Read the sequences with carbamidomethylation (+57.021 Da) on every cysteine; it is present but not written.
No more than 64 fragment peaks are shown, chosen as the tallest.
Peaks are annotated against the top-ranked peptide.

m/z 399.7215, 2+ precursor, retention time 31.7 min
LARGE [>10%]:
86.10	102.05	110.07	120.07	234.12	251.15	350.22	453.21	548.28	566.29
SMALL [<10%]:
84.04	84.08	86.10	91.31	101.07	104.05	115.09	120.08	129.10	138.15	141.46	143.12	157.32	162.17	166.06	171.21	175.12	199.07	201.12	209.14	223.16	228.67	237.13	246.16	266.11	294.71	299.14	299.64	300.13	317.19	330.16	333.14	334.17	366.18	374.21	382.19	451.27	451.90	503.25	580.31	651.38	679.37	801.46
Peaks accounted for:
mz,ion
120.07,y1
251.15,b2
350.22,b3
451.27,b4
566.29,b5
679.37,b6
102.05,y1-H2O
330.16,y3-H2O
334.17,y6-H2O++
223.16,a2
651.38,a6
201.12,int. VT
209.14,int. HV-CO
237.13,int. HV
453.21,int. HVTD
86.10,immonium L/I
110.07,immonium H
Ranking:
#1 LHVTDIT: 95%
Modifications: none
Theoretical neutral mass: 797.4283 Da
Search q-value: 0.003
Neutral mass: 797.428 Da
Peptide ends: one end was not made by the enzyme

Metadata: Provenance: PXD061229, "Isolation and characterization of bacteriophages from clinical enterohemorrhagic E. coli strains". Conditions of this sample: organism: Escherichia phage; strain: phi315; material: CsCl-purified phage particles; shiga toxin gene: absent. Digestion enzyme: trypsin. Fragmentation by HCD; spectra measured on Orbitrap Fusion Lumos.